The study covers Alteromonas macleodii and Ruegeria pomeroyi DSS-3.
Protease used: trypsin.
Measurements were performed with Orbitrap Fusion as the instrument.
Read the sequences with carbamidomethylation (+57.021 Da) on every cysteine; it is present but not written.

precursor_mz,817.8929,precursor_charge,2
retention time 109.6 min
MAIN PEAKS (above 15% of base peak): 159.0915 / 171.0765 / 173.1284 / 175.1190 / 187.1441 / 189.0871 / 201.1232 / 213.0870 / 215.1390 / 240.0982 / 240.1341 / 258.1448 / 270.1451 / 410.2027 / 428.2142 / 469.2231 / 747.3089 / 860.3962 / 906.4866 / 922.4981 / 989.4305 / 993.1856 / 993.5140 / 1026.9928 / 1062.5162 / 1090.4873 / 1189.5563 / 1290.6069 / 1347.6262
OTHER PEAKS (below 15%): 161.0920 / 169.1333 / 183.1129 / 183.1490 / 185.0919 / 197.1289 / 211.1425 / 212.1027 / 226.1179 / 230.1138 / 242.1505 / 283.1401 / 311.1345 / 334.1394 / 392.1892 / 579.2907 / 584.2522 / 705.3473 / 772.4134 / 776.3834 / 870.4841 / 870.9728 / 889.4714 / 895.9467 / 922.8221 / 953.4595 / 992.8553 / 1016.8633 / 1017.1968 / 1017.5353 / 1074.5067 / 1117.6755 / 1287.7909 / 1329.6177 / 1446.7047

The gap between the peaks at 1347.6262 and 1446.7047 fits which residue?
The match is valine (V): gap 99.0785, residue mass 99.0684.

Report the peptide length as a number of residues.
Residues: 14.

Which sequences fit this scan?
1. STVGTVTEIYDYMR: very strong

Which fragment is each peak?
a2	161.0920
b2-H2O	171.0765
int(TV-CO)	173.1284
y1	175.1190
int(TV-H2O)	183.1129
b2	189.0871
int(TV)	201.1232
int(TVG-H2O)	240.1341
int(TVG)	258.1448
b3-H2O	270.1451
b5-H2O	428.2142
y3	469.2231
y4	584.2522
y5	747.3089
y6	860.3962
y7	989.4305
y8	1090.4873
y9	1189.5563
y10	1290.6069
b12	1329.6177
y11	1347.6262
y12	1446.7047

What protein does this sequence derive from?
UvrABC system protein A (uvrA, Q5LRB1, Ruegeria pomeroyi), residues 99 to 112.

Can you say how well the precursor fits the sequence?
The calculated m/z comes out at 817.8902, for an error of +3.3 ppm.

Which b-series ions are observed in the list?
b2 and b12.

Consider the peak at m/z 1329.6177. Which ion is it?
The signal at m/z 1329.6177 corresponds to b12, namely the first 12 residues (STVGTVTEIYDY), charge 1+.